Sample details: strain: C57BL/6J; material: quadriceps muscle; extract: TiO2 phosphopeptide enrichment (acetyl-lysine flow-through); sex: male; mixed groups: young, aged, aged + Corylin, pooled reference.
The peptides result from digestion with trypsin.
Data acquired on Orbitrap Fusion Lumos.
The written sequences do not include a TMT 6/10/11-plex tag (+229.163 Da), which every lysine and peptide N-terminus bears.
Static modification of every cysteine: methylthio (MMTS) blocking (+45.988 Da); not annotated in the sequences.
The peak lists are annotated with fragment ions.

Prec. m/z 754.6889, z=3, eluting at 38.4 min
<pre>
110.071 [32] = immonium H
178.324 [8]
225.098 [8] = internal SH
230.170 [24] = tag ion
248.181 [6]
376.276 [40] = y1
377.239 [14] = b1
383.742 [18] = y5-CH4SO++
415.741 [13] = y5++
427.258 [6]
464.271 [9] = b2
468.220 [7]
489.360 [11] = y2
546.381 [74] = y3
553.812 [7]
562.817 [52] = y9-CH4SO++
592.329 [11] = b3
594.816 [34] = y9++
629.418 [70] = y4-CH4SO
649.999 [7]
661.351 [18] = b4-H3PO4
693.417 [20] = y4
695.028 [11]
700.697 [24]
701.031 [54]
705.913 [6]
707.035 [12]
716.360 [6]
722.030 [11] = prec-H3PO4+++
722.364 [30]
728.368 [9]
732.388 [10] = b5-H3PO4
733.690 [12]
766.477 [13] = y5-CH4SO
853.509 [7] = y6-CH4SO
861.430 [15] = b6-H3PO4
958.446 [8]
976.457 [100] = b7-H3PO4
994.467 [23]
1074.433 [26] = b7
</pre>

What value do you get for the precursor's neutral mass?
Applying (m/z − 1.00728) × 3 yields 2261.045 Da.

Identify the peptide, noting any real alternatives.
- FSQS[Phospho]AEDPSSSHM[Oxidation]GIK | near certain, 99%

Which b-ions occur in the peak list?
b1, b2, b3 and b7.

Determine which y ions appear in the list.
y1, y2, y3, y4, y5 and y9.